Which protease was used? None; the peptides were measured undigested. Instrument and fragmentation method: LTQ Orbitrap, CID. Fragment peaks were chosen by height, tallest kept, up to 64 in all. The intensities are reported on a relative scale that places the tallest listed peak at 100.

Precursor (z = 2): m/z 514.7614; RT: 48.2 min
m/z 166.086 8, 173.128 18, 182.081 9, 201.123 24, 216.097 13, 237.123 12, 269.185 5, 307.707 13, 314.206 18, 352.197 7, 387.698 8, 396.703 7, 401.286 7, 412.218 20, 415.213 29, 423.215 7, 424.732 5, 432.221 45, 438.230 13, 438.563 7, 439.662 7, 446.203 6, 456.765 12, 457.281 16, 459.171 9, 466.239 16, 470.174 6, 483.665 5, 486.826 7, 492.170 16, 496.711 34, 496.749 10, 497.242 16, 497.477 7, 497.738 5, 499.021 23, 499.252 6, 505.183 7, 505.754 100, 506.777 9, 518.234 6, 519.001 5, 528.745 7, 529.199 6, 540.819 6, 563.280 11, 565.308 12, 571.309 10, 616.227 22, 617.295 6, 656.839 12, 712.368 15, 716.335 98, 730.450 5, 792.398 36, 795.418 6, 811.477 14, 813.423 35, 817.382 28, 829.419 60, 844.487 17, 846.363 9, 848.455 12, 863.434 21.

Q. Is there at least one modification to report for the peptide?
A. No, none.

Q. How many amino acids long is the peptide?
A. It has 9 residues.

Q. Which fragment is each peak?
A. 352.197 = y3 +PHV, 466.239 = y4 +N, 565.308 = y5 +V, 712.368 = y6 +F, 813.423 = y7 +T, 216.097 = b2 +SQ, 563.280 = b5 +TFV, 795.418 = y7-18, 446.203 = b4-18, 505.754 = precursor-18(2+)

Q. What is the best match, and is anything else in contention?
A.
  SQTFVNPHV	0.99

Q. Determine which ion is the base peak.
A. m/z 505.754 is assigned as precursor-18(2+), that is, the whole peptide after loss of water.